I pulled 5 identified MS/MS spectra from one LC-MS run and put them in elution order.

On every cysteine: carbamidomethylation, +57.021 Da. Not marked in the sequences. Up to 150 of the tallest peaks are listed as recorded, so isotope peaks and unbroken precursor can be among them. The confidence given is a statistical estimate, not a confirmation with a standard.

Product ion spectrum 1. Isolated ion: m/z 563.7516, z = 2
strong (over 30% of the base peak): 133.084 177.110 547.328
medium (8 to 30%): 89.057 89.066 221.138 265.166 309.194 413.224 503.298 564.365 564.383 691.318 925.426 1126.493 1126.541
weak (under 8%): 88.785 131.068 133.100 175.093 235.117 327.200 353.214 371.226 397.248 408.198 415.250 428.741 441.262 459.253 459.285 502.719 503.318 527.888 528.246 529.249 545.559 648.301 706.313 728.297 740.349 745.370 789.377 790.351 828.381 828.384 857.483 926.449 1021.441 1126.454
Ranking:
#1 SNPHYDTHR (good)
Molecular formula: C47H67N17O16 | Protein's organism: Helicobacter pylori | Order not shown by the fragments: S1-N2, T7-R9
Peak labels: y3 (413.22) | y4 (528.25) | y5 (691.32) | y6 (828.38) | y7 (925.43) | y8-H2O (1021.44) | y4 iso1 (529.25)

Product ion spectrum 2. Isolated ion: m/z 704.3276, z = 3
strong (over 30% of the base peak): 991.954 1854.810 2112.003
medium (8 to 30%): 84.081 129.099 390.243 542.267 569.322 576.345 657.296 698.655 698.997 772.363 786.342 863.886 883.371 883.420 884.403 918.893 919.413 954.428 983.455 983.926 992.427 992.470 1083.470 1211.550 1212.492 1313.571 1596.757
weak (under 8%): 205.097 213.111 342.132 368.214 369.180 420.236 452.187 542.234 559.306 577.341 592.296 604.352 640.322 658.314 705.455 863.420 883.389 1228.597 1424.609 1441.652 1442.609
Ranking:
#1 KQEETQRQEAPEDTHER (firm)
Molecular formula: C84H135N29O35 | Protein's organism: Helicobacter pylori | Order not shown by the fragments: T5-R7, T14-R17
Peak labels: y4 (542.27) | y5 (657.30) | y6 (786.34) | y7 (883.39) | y8 (954.43) | y9 (1083.47) | y9^2 (542.23) | y10 (1211.55) | y13 (1596.76) | y15 (1854.81) | y16^2 (991.95) | b10 (1228.60) | y15-H2O^2 (918.89) | y15-NH3^2 (919.41) | b3-NH3 (369.18) | b7-NH3 (883.42) | precursor-NH3^3 (698.66) | int. PED (342.13) | Imm-K-NH3 (84.08)

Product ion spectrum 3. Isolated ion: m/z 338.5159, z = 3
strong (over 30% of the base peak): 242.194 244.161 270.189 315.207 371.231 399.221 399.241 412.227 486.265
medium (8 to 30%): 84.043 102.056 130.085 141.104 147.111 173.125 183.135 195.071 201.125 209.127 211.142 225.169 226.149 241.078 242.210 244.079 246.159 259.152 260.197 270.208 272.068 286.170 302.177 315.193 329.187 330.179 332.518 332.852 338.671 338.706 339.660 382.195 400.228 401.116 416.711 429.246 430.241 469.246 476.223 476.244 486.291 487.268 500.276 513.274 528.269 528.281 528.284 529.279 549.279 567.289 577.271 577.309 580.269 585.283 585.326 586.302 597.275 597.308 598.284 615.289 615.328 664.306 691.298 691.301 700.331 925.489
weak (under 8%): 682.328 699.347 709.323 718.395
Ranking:
#1 RIEEGNAPK (firm)
Molecular formula: C42H72N14O15 | Order not shown by the fragments: R1-I2
Peak labels: y1 (147.11) | y2 (244.16) | y3 (315.21) | y4 (429.25) | y5 (486.27) | b2 (270.19) | b3 (399.24) | b4 (528.28) | b6 (699.35) | y1-NH3 (130.09) | y4-NH3 (412.23) | y5-NH3 (469.25) | y6-H2O (597.31) | y6-NH3 (598.28) | b5-H2O (567.29) | b6-NH3 (682.33) | a2 (242.19) | precursor-H2O^3 (332.52) | Imm-E-H2O (84.04) | Imm-E (102.06) | y5 iso1 (487.27)

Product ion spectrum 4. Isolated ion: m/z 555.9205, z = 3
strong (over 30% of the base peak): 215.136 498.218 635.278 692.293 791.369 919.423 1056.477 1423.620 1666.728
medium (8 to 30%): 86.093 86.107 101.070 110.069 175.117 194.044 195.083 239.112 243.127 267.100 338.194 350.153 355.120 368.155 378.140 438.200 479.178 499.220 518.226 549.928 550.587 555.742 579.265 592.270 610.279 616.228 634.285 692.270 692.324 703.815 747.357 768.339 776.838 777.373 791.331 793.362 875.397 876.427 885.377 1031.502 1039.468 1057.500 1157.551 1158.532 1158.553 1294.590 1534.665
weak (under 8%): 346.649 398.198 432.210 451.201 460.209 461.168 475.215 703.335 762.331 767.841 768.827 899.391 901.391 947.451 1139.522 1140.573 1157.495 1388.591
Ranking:
#1 IEEHTHQVGHCYR (firm)
Molecular formula: C70H104N24O22S | Protein's organism: Helicobacter pylori | Order not shown by the fragments: C11-Y12
Peak labels: y1 (175.12) | y3 (498.22) | y4 (635.28) | y5 (692.29) | y5^2 (346.65) | y6 (791.37) | y7 (919.42) | y7^2 (460.21) | y8 (1056.48) | y9^2 (579.27) | y10 (1294.59) | y11 (1423.62) | y11^3 (475.22) | y12^2 (776.84) | y12^3 (518.23) | b5 (610.28) | b7 (875.40) | b7^2 (438.20) | b9 (1031.50) | y8-NH3 (1039.47) | y9-H2O (1139.52) | y11-NH3^2 (703.82) | y12-H2O (1534.67) | y12-H2O^2 (767.84) | y12-NH3^2 (768.34) | b5-H2O (592.27) | a2 (215.14) | precursor-H2O^3 (549.93) | int. HT (239.11) | int. GHC (355.12) | int. EHT (368.16) | Imm-Q (101.07) | Imm-H (110.07) | y3 iso1 (499.22)

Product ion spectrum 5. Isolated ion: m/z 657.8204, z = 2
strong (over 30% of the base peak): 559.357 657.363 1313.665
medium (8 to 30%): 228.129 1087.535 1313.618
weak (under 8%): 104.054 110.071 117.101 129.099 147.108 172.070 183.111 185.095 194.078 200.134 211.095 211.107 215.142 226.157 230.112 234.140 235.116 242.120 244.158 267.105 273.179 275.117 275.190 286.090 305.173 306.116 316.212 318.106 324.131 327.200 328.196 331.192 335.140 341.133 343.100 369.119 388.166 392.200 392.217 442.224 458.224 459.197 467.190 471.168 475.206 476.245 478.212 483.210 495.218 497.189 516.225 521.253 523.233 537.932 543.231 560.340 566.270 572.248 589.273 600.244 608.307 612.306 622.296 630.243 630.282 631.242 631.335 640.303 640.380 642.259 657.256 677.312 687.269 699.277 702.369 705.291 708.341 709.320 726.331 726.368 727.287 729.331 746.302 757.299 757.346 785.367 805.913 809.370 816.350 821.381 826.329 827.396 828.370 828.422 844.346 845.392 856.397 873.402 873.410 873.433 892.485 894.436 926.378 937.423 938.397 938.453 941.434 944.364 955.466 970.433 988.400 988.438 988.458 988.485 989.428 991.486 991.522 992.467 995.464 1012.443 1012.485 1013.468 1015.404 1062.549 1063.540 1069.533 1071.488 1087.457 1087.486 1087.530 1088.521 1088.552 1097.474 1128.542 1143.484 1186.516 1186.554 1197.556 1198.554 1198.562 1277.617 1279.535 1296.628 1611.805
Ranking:
#1 VQVDGNAHYSPK (good)
Molecular formula: C57H87N17O19 | Order not shown by the fragments: V1-Q2, G5-N6, A7-H8, P11-K12
Peak labels: y3 (331.19) | y6 (702.37) | y8 (873.41) | y9 (988.46) | y10 (1087.53) | b2 (228.13) | b3 (327.20) | b4 (442.22) | b8 (821.38) | b10 (1071.49) | y4-H2O (476.25) | y8-NH3 (856.40) | y9-H2O (970.43) | y11-H2O (1197.56) | b2-NH3 (211.11) | a2 (200.13) | Imm-H (110.07) | y11-H2O iso1 (1198.55) | y11-H2O iso1 (1198.56)

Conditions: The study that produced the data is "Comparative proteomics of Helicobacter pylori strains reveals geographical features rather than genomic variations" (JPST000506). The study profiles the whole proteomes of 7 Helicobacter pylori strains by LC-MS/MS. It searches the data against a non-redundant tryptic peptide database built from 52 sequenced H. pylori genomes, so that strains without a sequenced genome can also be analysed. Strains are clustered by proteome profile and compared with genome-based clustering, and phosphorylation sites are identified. Sample conditions: organism: Helicobacter pylori. Proteins were digested with trypsin.